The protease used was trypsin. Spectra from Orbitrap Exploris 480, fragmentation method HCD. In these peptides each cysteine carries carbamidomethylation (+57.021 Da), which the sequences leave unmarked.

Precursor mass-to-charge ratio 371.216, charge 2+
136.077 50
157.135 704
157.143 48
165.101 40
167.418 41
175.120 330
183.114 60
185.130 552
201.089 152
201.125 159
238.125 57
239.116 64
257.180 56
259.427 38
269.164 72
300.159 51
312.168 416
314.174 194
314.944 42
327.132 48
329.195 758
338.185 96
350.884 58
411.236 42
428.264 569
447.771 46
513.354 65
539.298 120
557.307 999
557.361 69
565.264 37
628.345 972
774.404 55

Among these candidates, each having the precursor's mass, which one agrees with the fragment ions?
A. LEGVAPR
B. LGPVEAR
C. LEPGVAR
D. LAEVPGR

Result: D, LAEVPGR.

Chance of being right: 0.99
Fragment matches: 175.12 -> y1 | 329.20 -> y3 | 428.26 -> y4 | 557.31 -> y5 | 628.35 -> y6 | 185.13 -> b2 | 314.17 -> b3 | 312.17 -> y3-NH3 | 411.24 -> y4-NH3 | 539.30 -> y5-H2O | 157.14 -> a2 | 201.09 -> int. AE | 300.16 -> int. AEV